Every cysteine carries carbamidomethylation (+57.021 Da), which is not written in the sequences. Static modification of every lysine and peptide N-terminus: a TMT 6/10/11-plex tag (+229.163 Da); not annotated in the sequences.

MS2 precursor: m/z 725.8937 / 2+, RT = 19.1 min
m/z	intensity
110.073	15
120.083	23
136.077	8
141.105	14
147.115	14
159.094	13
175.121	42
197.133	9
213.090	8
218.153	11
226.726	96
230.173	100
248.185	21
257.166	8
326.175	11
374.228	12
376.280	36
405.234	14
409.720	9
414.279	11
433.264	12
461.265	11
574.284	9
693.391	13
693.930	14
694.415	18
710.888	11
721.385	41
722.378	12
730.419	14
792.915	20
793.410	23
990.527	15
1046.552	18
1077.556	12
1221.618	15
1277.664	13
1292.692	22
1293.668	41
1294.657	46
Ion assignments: y1 (175.121), y3 (405.234), y8 (990.527), y9 (1077.556), b2 (374.228), b3 (461.265), b5 (721.385), b8 (1046.552), y2-NH3 (257.166), y10-NH3++ (574.284), a3 (433.264), a5 (693.391), internal-PVE (326.175), imm. Y (136.077), cleaved tag (230.173), b5 isotope (722.378)
First choice: GSSPYPVEMVR (confidence 99%)
Elemental formula: C61[13C]4H104N15[15N]O19S; Error: +16.5 ppm; Intensity explained: 40%; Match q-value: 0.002

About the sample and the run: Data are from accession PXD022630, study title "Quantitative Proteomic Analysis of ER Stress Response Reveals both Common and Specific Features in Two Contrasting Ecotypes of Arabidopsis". The origin of the sample is Arabidopsis thaliana. Recorded for this sample: material: whole seedlings. Enzyme used for proteolysis: trypsin. Run on Q Exactive, fragmented with HCD.